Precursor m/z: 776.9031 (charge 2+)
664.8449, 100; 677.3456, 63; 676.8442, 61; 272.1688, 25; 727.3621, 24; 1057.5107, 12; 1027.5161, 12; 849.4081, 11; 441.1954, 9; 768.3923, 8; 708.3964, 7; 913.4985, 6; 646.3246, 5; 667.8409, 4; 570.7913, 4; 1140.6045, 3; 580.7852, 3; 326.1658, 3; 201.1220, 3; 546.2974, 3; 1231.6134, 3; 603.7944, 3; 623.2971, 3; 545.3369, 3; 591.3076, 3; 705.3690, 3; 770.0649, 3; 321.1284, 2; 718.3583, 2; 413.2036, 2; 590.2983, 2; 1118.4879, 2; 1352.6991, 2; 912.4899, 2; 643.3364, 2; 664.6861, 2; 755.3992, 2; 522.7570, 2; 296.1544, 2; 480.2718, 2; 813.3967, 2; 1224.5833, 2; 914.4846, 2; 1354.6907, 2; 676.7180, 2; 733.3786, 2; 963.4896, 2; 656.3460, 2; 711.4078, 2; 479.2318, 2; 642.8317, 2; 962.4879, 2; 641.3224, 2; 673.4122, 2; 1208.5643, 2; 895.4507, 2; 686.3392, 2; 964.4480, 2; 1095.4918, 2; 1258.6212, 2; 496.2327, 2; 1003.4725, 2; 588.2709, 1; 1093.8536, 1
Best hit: VTPDLDGFYRELK (very strong, 99%)
Theoretical neutral mass: 1551.7933 Da
Mass error: -1.1 ppm
Intensity explained: 46%
Species: Mycobacterium phage
Ions assigned:
677.3456: y11 2+ iso1
676.8442: y11 2+
727.3621: y12 2+
1027.5161: y8
441.1954: int PDLD
768.3923: prec-NH3 2+
708.3964: y5
667.8409: y11-H2O 2+
1140.6045: y9
201.1220: b2
623.2971: b6-H2O
545.3369: y4
718.3583: y12-H2O 2+
413.2036: b4
1352.6991: y11
912.4899: y7
641.3224: b6
895.4507: y7-NH3

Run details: organism=Mycobacterium phage Bxb1. Highly purified mycobacteriophage Bxb1 particles were digested to identify the proteins associated with the phage particle. A single run of purified phage particles was analysed. Experimental condition: material: purified phage particles; extract: SDS lysate, S-trap tryptic digest. The enzyme used for digestion was trypsin. The data come from timsTOF Pro 2.